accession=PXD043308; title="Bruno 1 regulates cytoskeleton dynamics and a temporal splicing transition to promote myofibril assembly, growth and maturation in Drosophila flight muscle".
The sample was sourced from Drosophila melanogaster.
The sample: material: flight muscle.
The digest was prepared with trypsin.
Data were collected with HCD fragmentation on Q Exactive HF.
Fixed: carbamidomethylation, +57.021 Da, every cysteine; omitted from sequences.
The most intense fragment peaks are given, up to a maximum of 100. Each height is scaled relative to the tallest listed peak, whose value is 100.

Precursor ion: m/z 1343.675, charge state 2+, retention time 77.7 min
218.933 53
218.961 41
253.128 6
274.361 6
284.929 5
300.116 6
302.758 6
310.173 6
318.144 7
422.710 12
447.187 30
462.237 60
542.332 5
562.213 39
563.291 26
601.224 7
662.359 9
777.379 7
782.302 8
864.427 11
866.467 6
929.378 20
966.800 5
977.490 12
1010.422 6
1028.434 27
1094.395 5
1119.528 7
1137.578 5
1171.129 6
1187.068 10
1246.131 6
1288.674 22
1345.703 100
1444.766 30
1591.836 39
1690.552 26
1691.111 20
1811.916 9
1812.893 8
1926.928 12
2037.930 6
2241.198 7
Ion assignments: 462.237 is y_4 | 563.291 is y_5 +T | 662.359 is y_6 +V | 777.379 is y_7 +D | 977.490 is y_9 +LS | 1288.674 is y_12 +PTI | 1345.703 is y_13 +G | 1444.766 is y_14 +V | 1591.836 is y_15 +F | 1811.916 is y_17 +GY | 1926.928 is y_18 +D | 1187.068 is y_22^2 | 318.144 is PGY internal | 447.187 is PGYE internal | 562.213 is PGYED internal
Top hit: ITVPGYEDGYFVGPTILSDVTPSMK (99%)
Modified residues: none | Monoisotopic mass: 2685.3248 Da | Matched intensity: 55% | Bonds covered: 12 of 24 | Stretches of unproven order: I1-V3, P4-E7, G9-Y10, P14-I16, L17-S18, P22-K25